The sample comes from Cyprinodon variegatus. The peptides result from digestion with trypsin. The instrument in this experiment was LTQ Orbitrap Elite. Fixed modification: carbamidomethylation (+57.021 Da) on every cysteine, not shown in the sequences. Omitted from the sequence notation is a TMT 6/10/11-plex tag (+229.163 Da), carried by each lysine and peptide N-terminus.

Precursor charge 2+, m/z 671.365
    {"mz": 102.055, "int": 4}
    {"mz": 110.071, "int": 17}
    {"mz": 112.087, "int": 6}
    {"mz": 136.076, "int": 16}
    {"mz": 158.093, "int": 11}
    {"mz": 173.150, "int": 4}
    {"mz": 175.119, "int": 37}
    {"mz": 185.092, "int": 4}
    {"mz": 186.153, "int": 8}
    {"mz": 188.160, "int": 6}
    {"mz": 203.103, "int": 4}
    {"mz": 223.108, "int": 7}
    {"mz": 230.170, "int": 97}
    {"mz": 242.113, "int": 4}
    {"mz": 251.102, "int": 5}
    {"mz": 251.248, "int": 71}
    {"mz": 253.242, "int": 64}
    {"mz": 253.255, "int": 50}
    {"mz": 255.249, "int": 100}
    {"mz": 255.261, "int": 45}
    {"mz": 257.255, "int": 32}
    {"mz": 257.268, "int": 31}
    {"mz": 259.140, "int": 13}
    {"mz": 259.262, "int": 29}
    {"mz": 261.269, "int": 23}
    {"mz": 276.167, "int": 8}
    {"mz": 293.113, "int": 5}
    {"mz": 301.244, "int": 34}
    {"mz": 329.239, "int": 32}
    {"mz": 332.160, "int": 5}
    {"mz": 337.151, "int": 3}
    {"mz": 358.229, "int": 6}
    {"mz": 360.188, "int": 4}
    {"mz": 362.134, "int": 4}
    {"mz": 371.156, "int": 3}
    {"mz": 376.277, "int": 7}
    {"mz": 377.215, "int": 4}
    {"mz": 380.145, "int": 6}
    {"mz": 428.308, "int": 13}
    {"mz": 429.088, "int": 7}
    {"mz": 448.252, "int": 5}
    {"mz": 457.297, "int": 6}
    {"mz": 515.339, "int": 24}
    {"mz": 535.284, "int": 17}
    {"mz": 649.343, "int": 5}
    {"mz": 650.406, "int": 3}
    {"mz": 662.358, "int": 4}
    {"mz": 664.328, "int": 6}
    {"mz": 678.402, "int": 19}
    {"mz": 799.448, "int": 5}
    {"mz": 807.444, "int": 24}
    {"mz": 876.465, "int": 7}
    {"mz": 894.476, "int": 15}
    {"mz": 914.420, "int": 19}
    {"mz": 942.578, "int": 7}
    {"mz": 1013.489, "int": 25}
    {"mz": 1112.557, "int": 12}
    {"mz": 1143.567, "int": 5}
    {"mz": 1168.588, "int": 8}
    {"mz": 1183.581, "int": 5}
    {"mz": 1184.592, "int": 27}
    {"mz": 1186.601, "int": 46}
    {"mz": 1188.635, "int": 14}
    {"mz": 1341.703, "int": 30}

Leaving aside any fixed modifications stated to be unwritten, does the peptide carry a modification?
No.

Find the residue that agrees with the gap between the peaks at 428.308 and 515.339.
A gap of 87.031 fits serine (S), residue mass 87.032.

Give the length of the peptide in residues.
Number of residues: 10.

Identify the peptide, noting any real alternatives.
VVSYESATTR - secure

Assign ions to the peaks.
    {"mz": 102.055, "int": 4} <Imm-E>
    {"mz": 110.071, "int": 17} <unknown>
    {"mz": 112.087, "int": 6} <Imm-R-NH3>
    {"mz": 136.076, "int": 16} <Imm-Y>
    {"mz": 158.093, "int": 11} <y1-NH3>
    {"mz": 173.150, "int": 4} <unknown>
    {"mz": 175.119, "int": 37} <y1>
    {"mz": 185.092, "int": 4} <unknown>
    {"mz": 186.153, "int": 8} <unknown>
    {"mz": 188.160, "int": 6} <unknown>
    {"mz": 203.103, "int": 4} <unknown>
    {"mz": 223.108, "int": 7} <unknown>
    {"mz": 230.170, "int": 97} <cleaved tag>
    {"mz": 242.113, "int": 4} <unknown>
    {"mz": 251.102, "int": 5} <unknown>
    {"mz": 251.248, "int": 71} <unknown>
    {"mz": 253.242, "int": 64} <unknown>
    {"mz": 253.255, "int": 50} <unknown>
    {"mz": 255.249, "int": 100} <unknown>
    {"mz": 255.261, "int": 45} <unknown>
    {"mz": 257.255, "int": 32} <unknown>
    {"mz": 257.268, "int": 31} <unknown>
    {"mz": 259.140, "int": 13} <y2-NH3>
    {"mz": 259.262, "int": 29} <unknown>
    {"mz": 261.269, "int": 23} <unknown>
    {"mz": 276.167, "int": 8} <y2>
    {"mz": 293.113, "int": 5} <unknown>
    {"mz": 301.244, "int": 34} <a1>
    {"mz": 329.239, "int": 32} <b1>
    {"mz": 332.160, "int": 5} <unknown>
    {"mz": 337.151, "int": 3} <unknown>
    {"mz": 358.229, "int": 6} <unknown>
    {"mz": 360.188, "int": 4} <y3-NH3>
    {"mz": 362.134, "int": 4} <int(SYE-H2O)>
    {"mz": 371.156, "int": 3} <unknown>
    {"mz": 376.277, "int": 7} <unknown>
    {"mz": 377.215, "int": 4} <y3>
    {"mz": 380.145, "int": 6} <int(SYE)>
    {"mz": 428.308, "int": 13} <b2>
    {"mz": 429.088, "int": 7} <unknown>
    {"mz": 448.252, "int": 5} <y4>
    {"mz": 457.297, "int": 6} <unknown>
    {"mz": 515.339, "int": 24} <b3>
    {"mz": 535.284, "int": 17} <y5>
    {"mz": 649.343, "int": 5} <unknown>
    {"mz": 650.406, "int": 3} <a4>
    {"mz": 662.358, "int": 4} <parent-H2O^2+>
    {"mz": 664.328, "int": 6} <y6>
    {"mz": 678.402, "int": 19} <b4>
    {"mz": 799.448, "int": 5} <unknown>
    {"mz": 807.444, "int": 24} <b5>
    {"mz": 876.465, "int": 7} <b6-H2O>
    {"mz": 894.476, "int": 15} <b6>
    {"mz": 914.420, "int": 19} <y8>
    {"mz": 942.578, "int": 7} <unknown>
    {"mz": 1013.489, "int": 25} <y9>
    {"mz": 1112.557, "int": 12} <unknown>
    {"mz": 1143.567, "int": 5} <unknown>
    {"mz": 1168.588, "int": 8} <unknown>
    {"mz": 1183.581, "int": 5} <unknown>
    {"mz": 1184.592, "int": 27} <unknown>
    {"mz": 1186.601, "int": 46} <unknown>
    {"mz": 1188.635, "int": 14} <unknown>
    {"mz": 1341.703, "int": 30} <unknown>

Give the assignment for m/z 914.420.
The peak at m/z 914.420 is the ion y8, which here means the last 8 residues (SYESATTR), charge 1+.

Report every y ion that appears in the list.
y1, y2, y3, y4, y5, y6, y8 and y9.

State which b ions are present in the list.
b1, b2, b3, b4, b5 and b6.

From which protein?
Transmembrane protein 19 (A0A3Q2FJQ6), residues 291 to 300.